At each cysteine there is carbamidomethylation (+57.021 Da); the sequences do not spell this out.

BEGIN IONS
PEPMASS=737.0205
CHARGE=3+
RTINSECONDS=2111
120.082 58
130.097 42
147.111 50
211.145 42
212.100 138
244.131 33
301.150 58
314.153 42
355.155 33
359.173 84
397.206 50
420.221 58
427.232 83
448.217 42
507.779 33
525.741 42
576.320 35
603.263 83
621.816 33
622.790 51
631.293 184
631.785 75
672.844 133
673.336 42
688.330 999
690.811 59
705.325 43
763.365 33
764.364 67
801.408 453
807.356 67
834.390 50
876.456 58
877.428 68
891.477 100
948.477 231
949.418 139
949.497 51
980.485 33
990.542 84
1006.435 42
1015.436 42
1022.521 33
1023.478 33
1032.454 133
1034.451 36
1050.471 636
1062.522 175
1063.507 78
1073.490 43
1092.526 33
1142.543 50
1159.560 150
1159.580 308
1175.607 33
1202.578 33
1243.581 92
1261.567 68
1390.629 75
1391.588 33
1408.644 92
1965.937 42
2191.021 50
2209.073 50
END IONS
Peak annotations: 147.111 [y1], 397.206 [y3], 688.330 [y6], 801.408 [y7], 948.477 [y8], 1062.522 [y9], 1159.580 [y10], 1965.937 [y17], 244.131 [b3], 301.150 [b4], 448.217 [b5], 576.320 [b6], 834.390 [b8], 949.418 [b9], 1050.471 [b10], 525.741 [b10++], 1261.567 [b12], 631.293 [b12++], 1408.644 [b13], 1142.543 [y10-NH3], 621.816 [y11-H2O++], 1032.454 [b10-H2O], 1243.581 [b12-H2O], 1390.629 [b13-H2O], 1391.588 [b13-NH3], 1023.478 [b19-NH3++], 420.221 [a5], 359.173 [int PNF], 120.082 [Imm-F]
Proposed peptide: SGVGFKEEDTPNFIGSFYSK
ID confidence: 99%
Other candidates: none
Modified residues: none | Elemental formula: C101H145N23O33 | Calculated mass: 2208.0375 Da | Bonds covered: 13 of 19

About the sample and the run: The sample was taken from Actinidia chinensis. Protease used: trypsin. Tandem mass spectra were obtained on TripleTOF 6600.